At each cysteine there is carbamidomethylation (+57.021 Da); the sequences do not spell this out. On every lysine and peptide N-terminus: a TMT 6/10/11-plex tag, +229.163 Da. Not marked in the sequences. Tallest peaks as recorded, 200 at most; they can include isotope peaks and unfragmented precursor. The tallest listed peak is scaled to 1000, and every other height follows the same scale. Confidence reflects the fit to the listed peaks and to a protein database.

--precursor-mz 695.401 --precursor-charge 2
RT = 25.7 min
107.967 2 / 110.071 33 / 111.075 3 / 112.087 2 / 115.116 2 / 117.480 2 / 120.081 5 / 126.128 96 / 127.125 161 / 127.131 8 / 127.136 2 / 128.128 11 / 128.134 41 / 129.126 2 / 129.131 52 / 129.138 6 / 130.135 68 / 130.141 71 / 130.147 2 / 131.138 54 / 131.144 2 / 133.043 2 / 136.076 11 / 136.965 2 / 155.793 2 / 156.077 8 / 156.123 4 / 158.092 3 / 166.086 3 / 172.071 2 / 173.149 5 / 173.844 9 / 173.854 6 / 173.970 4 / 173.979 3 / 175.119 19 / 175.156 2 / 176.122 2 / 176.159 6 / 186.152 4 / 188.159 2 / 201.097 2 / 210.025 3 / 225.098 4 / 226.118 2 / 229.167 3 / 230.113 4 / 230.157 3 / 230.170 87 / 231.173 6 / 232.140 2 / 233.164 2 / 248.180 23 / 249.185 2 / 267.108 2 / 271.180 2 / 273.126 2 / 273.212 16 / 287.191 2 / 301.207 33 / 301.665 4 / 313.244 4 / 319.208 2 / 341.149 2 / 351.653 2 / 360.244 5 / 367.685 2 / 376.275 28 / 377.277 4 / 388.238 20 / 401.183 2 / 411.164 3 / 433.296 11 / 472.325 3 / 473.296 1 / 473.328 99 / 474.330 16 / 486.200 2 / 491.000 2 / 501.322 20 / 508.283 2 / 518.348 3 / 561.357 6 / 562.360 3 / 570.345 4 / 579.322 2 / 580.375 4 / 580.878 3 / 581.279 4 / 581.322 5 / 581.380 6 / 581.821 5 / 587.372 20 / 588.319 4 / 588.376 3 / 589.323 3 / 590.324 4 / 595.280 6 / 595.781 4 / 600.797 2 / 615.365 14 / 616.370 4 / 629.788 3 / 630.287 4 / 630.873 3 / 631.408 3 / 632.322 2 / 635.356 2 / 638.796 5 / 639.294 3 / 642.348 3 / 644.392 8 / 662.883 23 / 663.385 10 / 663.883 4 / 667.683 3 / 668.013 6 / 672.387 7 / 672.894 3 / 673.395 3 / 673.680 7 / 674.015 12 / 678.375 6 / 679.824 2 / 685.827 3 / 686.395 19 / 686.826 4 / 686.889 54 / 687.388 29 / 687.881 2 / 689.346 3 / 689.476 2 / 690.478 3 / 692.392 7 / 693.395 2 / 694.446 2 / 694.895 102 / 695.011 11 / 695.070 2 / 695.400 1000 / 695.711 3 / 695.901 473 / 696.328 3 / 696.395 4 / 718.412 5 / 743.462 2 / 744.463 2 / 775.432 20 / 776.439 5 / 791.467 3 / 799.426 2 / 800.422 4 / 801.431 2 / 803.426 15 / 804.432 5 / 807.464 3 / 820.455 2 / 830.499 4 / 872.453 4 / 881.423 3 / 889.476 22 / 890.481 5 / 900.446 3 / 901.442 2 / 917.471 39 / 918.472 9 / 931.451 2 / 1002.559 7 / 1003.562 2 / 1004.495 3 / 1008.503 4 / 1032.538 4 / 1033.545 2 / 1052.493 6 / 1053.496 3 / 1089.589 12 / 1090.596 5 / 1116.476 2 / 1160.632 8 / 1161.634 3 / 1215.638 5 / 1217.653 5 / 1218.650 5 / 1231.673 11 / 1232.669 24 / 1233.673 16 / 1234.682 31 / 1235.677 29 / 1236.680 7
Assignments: 126.128 (tag reporter) | 127.125 (tag reporter) | 127.131 (tag reporter) | 127.136 (tag reporter) | 128.128 (tag reporter) | 128.134 (tag reporter) | 129.126 (tag reporter) | 129.131 (tag reporter) | 129.138 (tag reporter) | 130.135 (tag reporter) | 130.141 (tag reporter) | 130.147 (tag reporter) | 131.138 (tag reporter) | 131.144 (tag reporter) | 172.071 (internal NG) | 230.170 (cleaved tag) | 231.173 (cleaved tag 13C) | 273.212 (a1+) | 301.207 (b1+) | 360.244 (a2+) | 376.275 (y1+) | 377.277 (y1+ 13C) | 388.238 (b2+) | 473.328 (y2+) | 474.330 (y2+ 13C) | 501.322 (b3+) | 570.345 (y3-NH3+) | 587.372 (y3+) | 588.376 (y3+ 13C) | 615.365 (b4+) | 616.370 (b4+ 13C) | 644.392 (a5+) | 672.387 (b5+) | 673.395 (b5+ 13C) | 686.395 (p-H2O++) | 686.889 (p-NH3++) | 687.388 (p-NH3++ 13C) | 695.400 (p++) | 695.901 (p++ 13C) | 718.412 (y4+) | 775.432 (y5+) | 776.439 (y5+ 13C) | 803.426 (b6+) | 804.432 (b6+ 13C) | 872.453 (y6-NH3+) | 889.476 (y6+) | 890.481 (y6+ 13C) | 900.446 (b7-NH3+) | 901.442 (b7-NH3+ 13C) | 917.471 (b7+) | 918.472 (b7+ 13C) | 1002.559 (y7+) | 1003.562 (y7+ 13C) | 1089.589 (y8+) | 1090.596 (y8+ 13C)
Likeliest peptide: ASLNGMNPK
Confidence: 0.99
Other contenders: none
Modifications: only the fixed ones | Bonds covered: 8 of 8 | Precursor neutral mass: 1388.787 Da

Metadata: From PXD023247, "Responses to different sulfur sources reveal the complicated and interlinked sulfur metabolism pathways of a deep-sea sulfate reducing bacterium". Sample species: Oceanidesulfovibrio marinus. Sample conditions: run type: fraction series; strain: CS1; material: cells. Enzymatic digestion was performed using trypsin. Precursors were fragmented using HCD; instrument: Q Exactive Plus.